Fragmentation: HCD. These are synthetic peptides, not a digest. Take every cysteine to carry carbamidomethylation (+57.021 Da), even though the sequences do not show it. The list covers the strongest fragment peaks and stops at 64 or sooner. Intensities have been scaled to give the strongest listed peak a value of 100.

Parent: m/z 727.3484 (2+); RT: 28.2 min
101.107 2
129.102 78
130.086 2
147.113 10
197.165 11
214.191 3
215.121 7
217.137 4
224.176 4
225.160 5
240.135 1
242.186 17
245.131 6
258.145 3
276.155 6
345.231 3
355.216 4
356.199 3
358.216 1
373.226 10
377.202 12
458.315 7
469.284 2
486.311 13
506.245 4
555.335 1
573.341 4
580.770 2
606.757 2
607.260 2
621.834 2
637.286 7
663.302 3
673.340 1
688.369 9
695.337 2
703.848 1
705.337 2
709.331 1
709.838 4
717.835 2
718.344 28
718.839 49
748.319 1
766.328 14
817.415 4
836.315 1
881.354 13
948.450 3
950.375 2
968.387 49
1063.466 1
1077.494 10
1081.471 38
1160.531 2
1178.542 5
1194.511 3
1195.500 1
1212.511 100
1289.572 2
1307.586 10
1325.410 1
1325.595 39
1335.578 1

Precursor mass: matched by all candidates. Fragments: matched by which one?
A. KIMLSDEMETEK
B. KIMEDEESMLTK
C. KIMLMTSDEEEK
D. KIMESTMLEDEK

Chosen: A (KIMLSDEMETEK).

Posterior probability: 99%
Peaks accounted for:
147.113 y(1)
276.155 y(2)
377.202 y(3)
506.245 y(4)
637.286 y(5)
766.328 y(6)
881.354 y(7)
968.387 y(8)
1081.471 y(9)
1212.511 y(10)
606.757 y(10)++
1325.595 y(11)
663.302 y(11)++
242.186 b(2)
373.226 b(3)
486.311 b(4)
573.341 b(5)
688.369 b(6)
817.415 b(7)
948.450 b(8)
1077.494 b(9)
1178.542 b(10)
1307.586 b(11)
129.102 y(1)-H2O
130.086 y(1)-NH3
258.145 y(2)-H2O
748.319 y(6)-H2O
950.375 y(8)-H2O
1063.466 y(9)-H2O
1194.511 y(10)-H2O
224.176 b(2)-H2O
225.160 b(2)-NH3
355.216 b(3)-H2O
356.199 b(3)-NH3
469.284 b(4)-NH3
555.335 b(5)-H2O
1160.531 b(10)-H2O
580.770 b(10)-H2O++
1289.572 b(11)-H2O
101.107 a(1)
214.191 a(2)
345.231 a(3)
458.315 a(4)
718.344 precursor-H2O++
718.839 precursor-NH3++
217.137 internal IM-CO
245.131 internal IM
358.216 internal IML
607.260 y(10)++ isotope